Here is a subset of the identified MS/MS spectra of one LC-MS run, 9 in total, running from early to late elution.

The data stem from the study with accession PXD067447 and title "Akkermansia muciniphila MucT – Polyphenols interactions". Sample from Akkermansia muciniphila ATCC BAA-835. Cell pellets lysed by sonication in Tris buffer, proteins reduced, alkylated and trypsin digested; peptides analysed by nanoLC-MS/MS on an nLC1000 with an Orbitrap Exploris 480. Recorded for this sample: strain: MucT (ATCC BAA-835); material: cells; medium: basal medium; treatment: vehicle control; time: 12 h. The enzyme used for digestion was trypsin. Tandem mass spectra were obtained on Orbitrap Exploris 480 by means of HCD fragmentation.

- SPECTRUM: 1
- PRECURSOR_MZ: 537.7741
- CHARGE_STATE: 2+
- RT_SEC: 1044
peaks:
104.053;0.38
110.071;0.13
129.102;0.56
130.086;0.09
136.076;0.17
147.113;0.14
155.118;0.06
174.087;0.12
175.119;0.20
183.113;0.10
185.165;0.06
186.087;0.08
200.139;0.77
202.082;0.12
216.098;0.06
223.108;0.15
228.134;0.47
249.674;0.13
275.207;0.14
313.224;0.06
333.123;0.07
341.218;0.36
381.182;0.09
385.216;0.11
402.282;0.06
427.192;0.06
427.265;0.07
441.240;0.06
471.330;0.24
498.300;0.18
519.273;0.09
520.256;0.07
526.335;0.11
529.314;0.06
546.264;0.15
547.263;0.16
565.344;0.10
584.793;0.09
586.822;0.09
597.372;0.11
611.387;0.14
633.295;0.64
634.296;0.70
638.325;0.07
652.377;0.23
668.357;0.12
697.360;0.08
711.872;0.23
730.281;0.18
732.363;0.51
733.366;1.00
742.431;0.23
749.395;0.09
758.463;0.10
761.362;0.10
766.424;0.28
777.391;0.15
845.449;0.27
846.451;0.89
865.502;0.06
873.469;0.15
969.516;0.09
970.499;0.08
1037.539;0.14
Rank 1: NSMMILHTK - 90%
Peak labels:
- 104.053: imm M
- 110.071: imm H
- 129.102: y(1)-H2O
- 130.086: y(1)-NH3
- 147.113: y(1)
- 174.087: a(2)
- 202.082: b(2)
- 333.123: b(3)
- 385.216: y(3)
- 498.300: y(4)
- 611.387: y(5)
- 742.431: y(6)
- 873.469: y(7)
Likely interfering peptide: NLLVSGANER (2+, m/z 536.79): y(1) 175.119, b(2) 228.134, b(3) 341.218, y(5) 546.264, y(6) 633.295, y(7) 732.363, y(8) 845.449

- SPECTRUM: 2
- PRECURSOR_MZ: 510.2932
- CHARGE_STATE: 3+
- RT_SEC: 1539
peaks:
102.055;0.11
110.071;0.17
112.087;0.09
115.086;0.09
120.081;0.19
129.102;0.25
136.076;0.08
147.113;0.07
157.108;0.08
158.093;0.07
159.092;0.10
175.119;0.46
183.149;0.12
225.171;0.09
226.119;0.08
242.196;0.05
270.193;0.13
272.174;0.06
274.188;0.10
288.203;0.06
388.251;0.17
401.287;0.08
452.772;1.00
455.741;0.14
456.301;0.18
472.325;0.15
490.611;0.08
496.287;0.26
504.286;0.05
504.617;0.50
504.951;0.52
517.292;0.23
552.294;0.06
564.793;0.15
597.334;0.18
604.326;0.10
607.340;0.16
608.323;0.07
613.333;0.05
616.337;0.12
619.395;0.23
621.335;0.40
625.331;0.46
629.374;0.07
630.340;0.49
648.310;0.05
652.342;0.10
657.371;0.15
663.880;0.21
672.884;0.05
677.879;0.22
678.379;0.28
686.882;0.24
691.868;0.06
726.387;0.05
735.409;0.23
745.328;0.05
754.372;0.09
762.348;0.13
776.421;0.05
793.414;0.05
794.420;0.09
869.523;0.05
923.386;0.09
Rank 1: RIPEEERFALLR - 99%
Peak labels:
- 102.055: imm E
- 112.087: imm R-NH3
- 120.081: imm F
- 157.108: y(1)-H2O
- 158.093: y(1)-NH3
- 175.119: y(1)
- 242.196: a(2)
- 270.193: b(2)
- 288.203: y(2)
- 388.251: y(6)++
- 401.287: y(3)
- 452.772: y(7)++
- 455.741: b(7)++
- 472.325: y(4)
- 496.287: b(4)
- 504.286: p-H2O+++
- 504.617: p-NH3+++
- 504.951: p-NH3+++ iso1
- 517.292: y(8)++
- 564.793: b(9)++
- 597.334: a(5)
- 619.395: y(5)
- 621.335: b(10)++
- 625.331: b(5)
- 630.340: y(10)++
- 677.879: b(11)++
- 678.379: b(11)++ iso1
- 686.882: y(11)++
- 754.372: b(6)

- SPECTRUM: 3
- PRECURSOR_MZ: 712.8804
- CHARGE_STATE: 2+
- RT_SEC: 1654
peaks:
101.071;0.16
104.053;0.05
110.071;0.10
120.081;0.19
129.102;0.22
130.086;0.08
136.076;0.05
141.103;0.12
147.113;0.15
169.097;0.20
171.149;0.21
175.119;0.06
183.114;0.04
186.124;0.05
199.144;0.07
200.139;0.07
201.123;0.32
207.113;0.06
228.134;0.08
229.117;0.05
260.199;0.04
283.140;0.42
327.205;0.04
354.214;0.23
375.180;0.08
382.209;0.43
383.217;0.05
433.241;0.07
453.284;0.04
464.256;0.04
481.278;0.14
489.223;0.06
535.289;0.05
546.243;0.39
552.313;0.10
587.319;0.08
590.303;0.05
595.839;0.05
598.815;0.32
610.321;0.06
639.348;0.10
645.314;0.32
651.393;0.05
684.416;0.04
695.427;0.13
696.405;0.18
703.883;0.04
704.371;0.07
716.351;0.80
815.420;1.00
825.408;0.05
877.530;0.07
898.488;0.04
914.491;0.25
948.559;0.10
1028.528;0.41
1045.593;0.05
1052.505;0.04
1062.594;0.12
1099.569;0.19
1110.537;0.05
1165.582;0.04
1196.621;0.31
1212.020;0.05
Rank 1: FSQNANFKDLLK - 90%
Peak labels:
- 101.071: imm Q
- 120.081: imm F
- 129.102: y(1)-H2O
- 130.086: y(1)-NH3
- 147.113: y(1)
- 207.113: a(2)
- 260.199: y(2)
- 587.319: y(10)-NH3++
- 595.839: y(10)++
- 639.348: y(11)++
- 703.883: p-H2O++
- 704.371: p-NH3++
- 877.530: y(7)
- 948.559: y(8)
- 1045.593: y(9)-NH3
- 1052.505: b(9)
- 1062.594: y(9)
- 1165.582: b(10)
Likely interfering peptide: DIPANVVAVGNPCR (2+, m/z 712.87): y(1) 175.119, b(6) 610.321, y(6) 645.314, y(8) 815.420, y(9) 914.491, y(11) 1099.569

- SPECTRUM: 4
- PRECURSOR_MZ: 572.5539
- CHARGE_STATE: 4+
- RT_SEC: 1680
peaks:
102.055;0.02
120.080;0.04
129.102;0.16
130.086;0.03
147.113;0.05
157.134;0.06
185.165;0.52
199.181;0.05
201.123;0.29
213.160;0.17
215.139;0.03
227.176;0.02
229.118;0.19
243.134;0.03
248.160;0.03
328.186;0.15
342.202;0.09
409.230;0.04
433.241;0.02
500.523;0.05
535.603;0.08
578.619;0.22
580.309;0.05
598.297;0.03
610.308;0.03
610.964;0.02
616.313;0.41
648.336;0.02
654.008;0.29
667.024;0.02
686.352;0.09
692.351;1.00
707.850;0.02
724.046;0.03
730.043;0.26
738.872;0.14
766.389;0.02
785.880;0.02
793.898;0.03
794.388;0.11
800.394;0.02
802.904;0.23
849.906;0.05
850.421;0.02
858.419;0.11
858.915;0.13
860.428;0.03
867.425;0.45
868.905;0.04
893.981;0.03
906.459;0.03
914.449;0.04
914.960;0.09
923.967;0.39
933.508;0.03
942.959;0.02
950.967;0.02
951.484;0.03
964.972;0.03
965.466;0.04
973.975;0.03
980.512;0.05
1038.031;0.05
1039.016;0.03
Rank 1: VLDLLEQSTEARDRVEANTK - 99%
Peak labels:
- 102.055: imm E
- 129.102: y(1)-H2O
- 130.086: y(1)-NH3
- 147.113: y(1)
- 185.165: a(2)
- 199.181: int. LL-CO
- 201.123: int. LD-CO
- 213.160: b(2)
- 215.139: int. LE-CO
- 227.176: int. LL
- 229.118: int. LD
- 243.134: int. LE
- 248.160: y(2)
- 328.186: b(3)
- 342.202: int. LDL
- 409.230: y(7)++
- 433.241: y(4)
- 535.603: y(14)+++
- 578.619: y(15)+++
- 580.309: y(10)++
- 616.313: y(16)+++
- 654.008: y(17)+++
- 686.352: y(12)-H2O++
- 692.351: y(18)+++
- 730.043: y(19)+++
- 738.872: y(13)++
- 793.898: y(14)-H2O++
- 794.388: y(14)-NH3++
- 802.904: y(14)++
- 858.419: y(15)-H2O++
- 858.915: y(15)-NH3++
- 867.425: y(15)++
- 914.960: y(16)-H2O++
- 923.967: y(16)++
- 980.512: y(17)++
- 1038.031: y(18)++

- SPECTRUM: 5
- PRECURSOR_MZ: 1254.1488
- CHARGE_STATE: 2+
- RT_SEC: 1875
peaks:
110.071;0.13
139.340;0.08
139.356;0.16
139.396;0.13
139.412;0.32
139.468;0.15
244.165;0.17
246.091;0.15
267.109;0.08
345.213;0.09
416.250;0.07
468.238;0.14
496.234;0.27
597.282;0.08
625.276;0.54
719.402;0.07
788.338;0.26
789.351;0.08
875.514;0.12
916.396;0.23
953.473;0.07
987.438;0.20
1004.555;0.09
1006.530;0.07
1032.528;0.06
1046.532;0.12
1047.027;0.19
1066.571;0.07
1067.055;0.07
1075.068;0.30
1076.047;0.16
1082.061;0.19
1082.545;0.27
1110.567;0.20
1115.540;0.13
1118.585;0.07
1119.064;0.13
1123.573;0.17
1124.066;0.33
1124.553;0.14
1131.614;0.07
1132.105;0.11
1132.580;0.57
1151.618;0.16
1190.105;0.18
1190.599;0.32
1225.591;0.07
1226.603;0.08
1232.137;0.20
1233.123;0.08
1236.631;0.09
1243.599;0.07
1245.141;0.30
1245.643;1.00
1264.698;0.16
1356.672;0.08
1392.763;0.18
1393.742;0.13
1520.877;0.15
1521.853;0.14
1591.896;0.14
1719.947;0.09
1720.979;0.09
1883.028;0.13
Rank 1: MNIHEYQAKQLFERFGVATPK - 99%
Peak labels:
- 110.071: imm H
- 244.165: y(2)
- 246.091: b(2)
- 267.109: int. HE
- 345.213: y(3)
- 416.250: y(4)
- 468.238: a(4)
- 496.234: b(4)
- 597.282: a(5)
- 625.276: b(5)
- 719.402: y(7)
- 788.338: b(6)
- 875.514: y(8)
- 916.396: b(7)
- 987.438: b(8)
- 1004.555: y(9)
- 1006.530: y(17)++
- 1046.532: b(17)++
- 1047.027: b(17)++ iso1
- 1066.571: y(18)-NH3++
- 1075.068: y(18)++
- 1082.061: b(18)++
- 1115.540: b(9)
- 1123.573: b(19)-H2O++
- 1124.066: b(19)-NH3++
- 1131.614: y(19)++
- 1132.580: b(19)++
- 1151.618: y(10)
- 1225.591: b(10)-H2O
- 1226.603: b(10)-H2O iso1
- 1243.599: b(10)
- 1245.141: p-H2O++
- 1245.643: p-NH3++
- 1264.698: y(11)
- 1356.672: b(11)
- 1392.763: y(12)
- 1520.877: y(13)
- 1591.896: y(14)
- 1719.947: y(15)
- 1883.028: y(16)

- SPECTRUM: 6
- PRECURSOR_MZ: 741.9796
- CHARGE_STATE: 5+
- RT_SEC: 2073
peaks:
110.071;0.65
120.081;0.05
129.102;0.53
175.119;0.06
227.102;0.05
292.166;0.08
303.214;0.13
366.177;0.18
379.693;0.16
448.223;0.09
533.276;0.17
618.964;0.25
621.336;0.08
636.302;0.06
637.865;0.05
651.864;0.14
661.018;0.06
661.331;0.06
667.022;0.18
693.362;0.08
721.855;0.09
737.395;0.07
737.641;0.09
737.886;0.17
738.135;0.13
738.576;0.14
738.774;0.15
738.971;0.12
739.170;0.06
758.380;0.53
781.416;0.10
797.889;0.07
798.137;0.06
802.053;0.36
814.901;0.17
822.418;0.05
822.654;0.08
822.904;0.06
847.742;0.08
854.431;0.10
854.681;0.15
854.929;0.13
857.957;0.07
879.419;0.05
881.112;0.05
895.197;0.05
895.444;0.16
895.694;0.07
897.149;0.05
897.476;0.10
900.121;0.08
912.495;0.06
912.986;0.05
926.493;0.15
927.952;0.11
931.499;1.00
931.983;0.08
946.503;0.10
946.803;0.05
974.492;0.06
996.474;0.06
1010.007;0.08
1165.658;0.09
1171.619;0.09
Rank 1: KYKVSLFDALHPLSDHPEWYVDGLHPTEQGAR - 90%
Peak labels:
- 110.071: imm H
- 120.081: imm F
- 175.119: y(1)
- 227.102: int. PE
- 292.166: b(2)
- 379.693: y(7)++
- 448.223: y(8)++
- 533.276: y(10)++
- 618.964: y(16)+++
- 651.864: b(11)++
- 661.331: y(6)
- 693.362: b(18)+++
- 721.855: y(13)++
- 738.576: p-NH3^5
- 738.774: p-NH3^5 iso1
- 738.971: p-NH3^5 iso2
- 739.170: p-NH3^5 iso3
- 758.380: y(7)
- 802.053: y(21)+++
- 814.901: y(14)++
- 847.742: y(22)+++
- 857.957: b(15)++
- 879.419: y(15)++
- 881.112: b(22)+++
- 895.444: y(8)
- 900.121: b(23)+++
- 926.493: b(16)++
- 927.952: y(16)++
- 996.474: y(17)++
- 1165.658: b(10)

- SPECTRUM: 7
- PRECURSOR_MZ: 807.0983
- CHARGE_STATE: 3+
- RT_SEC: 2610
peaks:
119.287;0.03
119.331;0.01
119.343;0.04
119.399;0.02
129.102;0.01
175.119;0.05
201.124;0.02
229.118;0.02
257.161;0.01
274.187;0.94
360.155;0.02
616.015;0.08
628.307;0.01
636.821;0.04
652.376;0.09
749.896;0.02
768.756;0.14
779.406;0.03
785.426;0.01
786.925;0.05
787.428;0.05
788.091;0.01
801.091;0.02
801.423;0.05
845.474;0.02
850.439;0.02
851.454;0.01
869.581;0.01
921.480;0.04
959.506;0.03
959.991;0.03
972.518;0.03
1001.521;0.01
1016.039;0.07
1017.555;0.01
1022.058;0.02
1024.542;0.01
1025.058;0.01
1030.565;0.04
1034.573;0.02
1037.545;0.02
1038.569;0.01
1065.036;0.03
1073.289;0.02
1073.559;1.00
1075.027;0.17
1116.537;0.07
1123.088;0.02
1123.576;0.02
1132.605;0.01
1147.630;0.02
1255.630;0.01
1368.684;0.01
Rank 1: DLMVDRSALDRIIAAGGYIDVR - 99%
Peak labels:
- 175.119: y(1)
- 201.124: a(2)
- 229.118: b(2)
- 257.161: y(2)-NH3
- 274.187: y(2)
- 360.155: b(3)
- 628.307: b(11)-NH3++
- 636.821: b(11)++
- 652.376: y(12)++
- 749.896: b(13)++
- 768.756: y(21)+++
- 779.406: y(7)
- 785.426: b(14)++
- 801.091: p-H2O+++
- 801.423: p-NH3+++
- 845.474: y(16)++
- 850.439: y(8)
- 921.480: y(9)
- 959.506: b(18)++
- 972.518: y(18)-NH3++
- 1001.521: b(9)
- 1016.039: b(19)++
- 1017.555: y(10)-NH3
- 1022.058: y(19)-NH3++
- 1030.565: y(19)++
- 1034.573: y(10)
- 1065.036: b(20)-NH3++
- 1073.559: b(20)++
- 1116.537: b(10)
- 1123.088: b(21)++
- 1147.630: y(11)
- 1255.630: b(11)-NH3
- 1368.684: b(12)-NH3

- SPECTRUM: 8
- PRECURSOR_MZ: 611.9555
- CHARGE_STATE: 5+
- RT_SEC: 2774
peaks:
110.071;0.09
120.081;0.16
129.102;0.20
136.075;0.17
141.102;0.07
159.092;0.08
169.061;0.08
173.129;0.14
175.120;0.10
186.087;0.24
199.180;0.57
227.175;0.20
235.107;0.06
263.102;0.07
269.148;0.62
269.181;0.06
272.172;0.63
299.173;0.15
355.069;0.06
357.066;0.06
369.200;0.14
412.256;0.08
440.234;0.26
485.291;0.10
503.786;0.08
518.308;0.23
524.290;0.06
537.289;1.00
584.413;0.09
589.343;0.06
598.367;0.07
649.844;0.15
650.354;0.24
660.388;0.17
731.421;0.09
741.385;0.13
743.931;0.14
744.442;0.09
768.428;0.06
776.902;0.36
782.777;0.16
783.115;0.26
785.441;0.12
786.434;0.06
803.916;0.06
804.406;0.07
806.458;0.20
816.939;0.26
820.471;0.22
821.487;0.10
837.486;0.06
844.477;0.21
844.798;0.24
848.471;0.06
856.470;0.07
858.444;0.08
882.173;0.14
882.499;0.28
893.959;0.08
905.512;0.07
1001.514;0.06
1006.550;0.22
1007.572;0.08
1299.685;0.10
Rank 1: ILGQLNAGDLFRGLTPAALKWGILPAGHR - 90%
Peak labels:
- 110.071: imm H
- 120.081: imm F
- 159.092: imm W
- 175.120: y(1)
- 186.087: int. GQ
- 199.180: a(2)
- 227.175: b(2)
- 269.148: y(5)++
- 299.173: int. LGQ
- 369.200: y(3)
- 412.256: b(4)
- 440.234: y(4)
- 485.291: int. LKWG
- 503.786: y(9)++
- 537.289: y(5)
- 743.931: y(14)++
- 782.777: y(22)+++
- 783.115: y(22)+++ iso1
- 785.441: b(15)++
- 806.458: y(23)+++
- 820.471: y(8)
- 844.477: y(24)+++
- 882.173: y(25)+++
- 1006.550: y(9)

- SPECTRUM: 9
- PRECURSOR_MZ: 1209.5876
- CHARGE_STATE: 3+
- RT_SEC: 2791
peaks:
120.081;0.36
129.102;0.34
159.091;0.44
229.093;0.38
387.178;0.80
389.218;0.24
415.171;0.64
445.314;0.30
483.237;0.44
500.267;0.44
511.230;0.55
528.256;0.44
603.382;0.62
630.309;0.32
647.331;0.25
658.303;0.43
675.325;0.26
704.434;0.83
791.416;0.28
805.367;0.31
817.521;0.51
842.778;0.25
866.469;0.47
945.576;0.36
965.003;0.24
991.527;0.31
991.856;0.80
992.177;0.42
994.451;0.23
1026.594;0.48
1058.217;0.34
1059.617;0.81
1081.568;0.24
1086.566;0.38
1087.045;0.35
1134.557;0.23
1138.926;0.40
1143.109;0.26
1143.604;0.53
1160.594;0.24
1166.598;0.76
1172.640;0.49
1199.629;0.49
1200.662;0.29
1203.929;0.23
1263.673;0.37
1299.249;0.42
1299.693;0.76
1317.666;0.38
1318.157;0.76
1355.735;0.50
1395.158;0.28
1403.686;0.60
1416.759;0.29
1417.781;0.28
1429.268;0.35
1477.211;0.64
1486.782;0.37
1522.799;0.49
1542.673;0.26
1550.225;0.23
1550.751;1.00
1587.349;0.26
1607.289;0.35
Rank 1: GGNWLFFGNPYKATDFCYEDELNQLTGTGKLK - 90%
Peak labels:
- 120.081: imm F
- 129.102: y(1)-H2O
- 159.091: imm W
- 229.093: b(3)
- 387.178: a(4)
- 389.218: int. PYK
- 415.171: b(4)
- 445.314: y(4)
- 511.230: b(5)-NH3
- 528.256: b(5)
- 603.382: y(6)
- 647.331: a(6)
- 658.303: b(6)-NH3
- 675.325: b(6)
- 704.434: y(7)
- 805.367: b(7)-NH3
- 817.521: y(8)
- 945.576: y(9)
- 1059.617: y(10)
- 1317.666: y(23)++
- 1318.157: y(23)++ iso1
- 1416.759: y(13)
- 1550.225: y(27)++